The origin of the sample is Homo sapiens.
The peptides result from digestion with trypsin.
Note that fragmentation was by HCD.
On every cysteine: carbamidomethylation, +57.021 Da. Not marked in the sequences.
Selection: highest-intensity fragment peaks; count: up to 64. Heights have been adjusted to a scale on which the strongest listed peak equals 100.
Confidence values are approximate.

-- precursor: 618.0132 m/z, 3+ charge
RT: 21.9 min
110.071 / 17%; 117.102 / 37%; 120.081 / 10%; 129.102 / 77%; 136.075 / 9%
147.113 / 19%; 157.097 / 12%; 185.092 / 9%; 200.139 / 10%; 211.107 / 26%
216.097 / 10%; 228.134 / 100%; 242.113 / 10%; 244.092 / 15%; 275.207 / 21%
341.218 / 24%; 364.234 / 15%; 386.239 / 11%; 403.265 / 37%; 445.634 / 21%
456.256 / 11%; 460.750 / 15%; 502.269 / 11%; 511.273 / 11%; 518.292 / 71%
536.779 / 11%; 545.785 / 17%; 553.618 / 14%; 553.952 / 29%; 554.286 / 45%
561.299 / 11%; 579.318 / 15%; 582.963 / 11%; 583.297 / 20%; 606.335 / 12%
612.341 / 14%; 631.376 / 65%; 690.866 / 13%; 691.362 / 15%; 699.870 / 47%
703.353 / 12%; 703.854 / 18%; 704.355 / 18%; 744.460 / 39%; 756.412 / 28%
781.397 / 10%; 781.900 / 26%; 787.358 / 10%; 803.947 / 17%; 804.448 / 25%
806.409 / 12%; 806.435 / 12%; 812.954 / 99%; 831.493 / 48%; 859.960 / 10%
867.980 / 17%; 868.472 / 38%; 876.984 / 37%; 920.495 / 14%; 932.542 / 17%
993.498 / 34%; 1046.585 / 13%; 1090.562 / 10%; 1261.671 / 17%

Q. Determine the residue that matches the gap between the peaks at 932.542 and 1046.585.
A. The gap equals 114.043 and corresponds to asparagine (N), which has a residue mass of 114.043.

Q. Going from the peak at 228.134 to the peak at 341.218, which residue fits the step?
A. The difference is 113.084, which corresponds to leucine or isoleucine (L/I), residue mass 113.084.

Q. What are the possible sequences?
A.
#1 VQLLHSQNTSLIN[Deamidated]QKK (prob. 0.95)

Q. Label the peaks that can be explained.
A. [(147.113, "y_1"), (275.207, "y_2"), (403.265, "y_3"), (518.292, "y_4"), (631.376, "y_5"), (744.460, "y_6"), (831.493, "y_7"), (932.542, "y_8"), (1046.585, "y_9"), (1261.671, "y_11"), (699.870, "y_12(2+)"), (756.412, "y_13(2+)"), (812.954, "y_14(2+)"), (876.984, "y_15(2+)"), (228.134, "b_2"), (341.218, "b_3"), (920.495, "b_8"), (460.750, "b_8(2+)"), (511.273, "b_9(2+)"), (129.102, "y_1-H2O"), (386.239, "y_3-NH3"), (690.866, "y_12-H2O(2+)"), (691.362, "y_12-NH3(2+)"), (803.947, "y_14-H2O(2+)"), (804.448, "y_14-NH3(2+)"), (867.980, "y_15-H2O(2+)"), (868.472, "y_15-NH3(2+)"), (211.107, "b_2-NH3"), (502.269, "b_9-H2O(2+)"), (1090.562, "b_10-H2O"), (545.785, "b_10-H2O(2+)"), (200.139, "a_2"), (612.341, "prec-NH3(3+)"), (216.097, "internal SQ"), (244.092, "internal N[Deamidated]Q"), (364.234, "internal LLH"), (110.071, "H immonium")]

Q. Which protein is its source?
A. Myosin-6 (MYH6, P13533), residues 1715 to 1730; the same sequence is also encoded elsewhere (other genes: 1).

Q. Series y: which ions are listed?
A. y1, y2, y3, y4, y5, y6, y7, y8, y9, y11, y12, y13, y14 and y15.